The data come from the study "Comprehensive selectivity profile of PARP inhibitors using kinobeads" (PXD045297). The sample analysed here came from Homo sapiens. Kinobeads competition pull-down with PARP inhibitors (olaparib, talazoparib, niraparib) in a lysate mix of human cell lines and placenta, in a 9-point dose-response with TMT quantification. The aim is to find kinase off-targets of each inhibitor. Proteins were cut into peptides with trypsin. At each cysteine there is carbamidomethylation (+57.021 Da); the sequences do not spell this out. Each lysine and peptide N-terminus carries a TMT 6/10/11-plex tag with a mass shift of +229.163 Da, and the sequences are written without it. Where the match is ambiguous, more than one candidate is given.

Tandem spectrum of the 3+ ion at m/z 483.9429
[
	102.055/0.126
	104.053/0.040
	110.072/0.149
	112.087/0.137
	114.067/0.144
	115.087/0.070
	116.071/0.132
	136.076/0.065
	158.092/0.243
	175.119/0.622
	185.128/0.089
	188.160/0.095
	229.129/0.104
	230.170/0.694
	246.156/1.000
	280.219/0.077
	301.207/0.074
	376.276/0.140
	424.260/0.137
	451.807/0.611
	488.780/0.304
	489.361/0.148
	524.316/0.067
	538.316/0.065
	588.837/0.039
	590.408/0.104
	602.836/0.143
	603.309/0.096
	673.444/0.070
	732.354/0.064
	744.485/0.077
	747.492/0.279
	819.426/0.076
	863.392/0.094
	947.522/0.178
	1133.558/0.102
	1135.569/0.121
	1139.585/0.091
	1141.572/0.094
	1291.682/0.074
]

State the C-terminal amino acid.
Arginine, i.e. R.

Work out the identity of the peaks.
102.06 = imm(E); 104.05 = imm(M); 112.09 = imm(R-NH3); 158.09 = y1-NH3; 175.12 = y1; 229.13 = y2-NH3; 230.17 = intact tag; 246.16 = y2; 424.26 = b3²⁺; 488.78 = b4²⁺; 538.32 = b5²⁺; 602.84 = b6²⁺; 603.31 = y5; 732.35 = y6; 863.39 = y7

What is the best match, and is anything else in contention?
KMEEVEAR, firm

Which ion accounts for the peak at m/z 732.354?
m/z 732.354 represents y6, namely the last 6 residues (EEVEAR), charge 1+.

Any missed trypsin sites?
1 missed: after K1.

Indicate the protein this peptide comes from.
Inner centromere protein (INCENP, Q9NQS7), residues 631 to 638.